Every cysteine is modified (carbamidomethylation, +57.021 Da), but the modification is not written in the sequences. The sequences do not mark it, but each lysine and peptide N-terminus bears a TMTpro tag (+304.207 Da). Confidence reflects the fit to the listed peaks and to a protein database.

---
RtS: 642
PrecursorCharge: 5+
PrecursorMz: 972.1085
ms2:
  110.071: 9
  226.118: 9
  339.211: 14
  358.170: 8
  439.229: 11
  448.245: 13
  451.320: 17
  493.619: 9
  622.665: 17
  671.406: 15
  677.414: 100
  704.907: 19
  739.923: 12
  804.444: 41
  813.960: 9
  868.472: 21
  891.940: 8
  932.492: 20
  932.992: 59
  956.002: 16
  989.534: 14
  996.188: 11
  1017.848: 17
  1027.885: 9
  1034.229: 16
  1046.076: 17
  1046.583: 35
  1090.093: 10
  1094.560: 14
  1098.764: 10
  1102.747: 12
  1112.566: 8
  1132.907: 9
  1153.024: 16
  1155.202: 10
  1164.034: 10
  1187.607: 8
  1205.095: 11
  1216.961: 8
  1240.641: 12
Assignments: int(PQ) 226.118, y3 2+ 339.211, int(QTQ) 358.170, int(PQNV) 439.229, y1 451.320, y3 677.414, b8 2+ 739.923, b9 2+ 804.444, b10 2+ 868.472, b11 2+ 932.992, b12 2+ 989.534, b13 2+ 1046.076, b13 2+ iso1 1046.583
First choice: KQQGLEDAEQELLSDDASSVSQIQSQTQSPQNVPEK selected as M+2 - 0.60; alternatively anything else - 0.40
Observed mass: 4855.506 Da (M+2 peak)

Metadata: Sample: Homo sapiens. The sample: run type: fraction series; material: spinal cord tissue; extract: high-pH reversed-phase peptide fraction; fraction: 58. Proteins were proteolysed with trypsin. Peptides were fragmented with HCD and the spectra were recorded on Orbitrap Astral.